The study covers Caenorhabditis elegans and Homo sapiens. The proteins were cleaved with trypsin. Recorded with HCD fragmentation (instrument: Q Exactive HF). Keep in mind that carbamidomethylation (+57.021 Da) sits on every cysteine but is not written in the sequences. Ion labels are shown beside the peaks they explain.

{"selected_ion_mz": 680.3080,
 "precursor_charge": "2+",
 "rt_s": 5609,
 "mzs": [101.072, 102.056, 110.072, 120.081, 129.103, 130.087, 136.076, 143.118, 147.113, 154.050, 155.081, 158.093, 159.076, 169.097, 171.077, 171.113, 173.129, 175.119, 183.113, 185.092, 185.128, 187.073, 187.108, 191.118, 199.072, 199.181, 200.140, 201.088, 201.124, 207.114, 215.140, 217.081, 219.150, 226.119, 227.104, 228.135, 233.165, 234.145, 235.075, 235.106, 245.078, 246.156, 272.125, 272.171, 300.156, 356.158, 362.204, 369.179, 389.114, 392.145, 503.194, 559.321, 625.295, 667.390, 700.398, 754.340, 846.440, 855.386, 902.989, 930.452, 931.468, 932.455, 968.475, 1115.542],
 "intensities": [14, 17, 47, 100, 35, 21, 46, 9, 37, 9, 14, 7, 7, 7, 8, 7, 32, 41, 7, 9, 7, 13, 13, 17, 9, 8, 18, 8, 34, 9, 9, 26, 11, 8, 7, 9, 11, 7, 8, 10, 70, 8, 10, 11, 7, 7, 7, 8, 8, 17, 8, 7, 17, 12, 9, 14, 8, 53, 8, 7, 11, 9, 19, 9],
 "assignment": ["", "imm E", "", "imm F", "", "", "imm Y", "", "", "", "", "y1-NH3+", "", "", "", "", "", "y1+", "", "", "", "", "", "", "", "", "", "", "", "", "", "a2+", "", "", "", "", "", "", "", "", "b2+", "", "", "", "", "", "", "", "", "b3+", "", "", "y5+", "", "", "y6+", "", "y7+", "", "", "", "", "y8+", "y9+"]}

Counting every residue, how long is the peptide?
Length: 11 residues.

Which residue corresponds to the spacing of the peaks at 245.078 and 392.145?
Spacing 147.067 -> phenylalanine (F), residue mass 147.068.

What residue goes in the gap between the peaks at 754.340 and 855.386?
A difference of 101.046 is observed; it matches threonine (T), residue mass 101.048.

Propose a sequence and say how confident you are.
DEFITEYTGER
Probability: 0.99

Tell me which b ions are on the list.
b2 and b3.

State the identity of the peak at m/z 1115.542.
m/z 1115.542 is due to y9+, that is, the last 9 residues (FITEYTGER), charge 1+.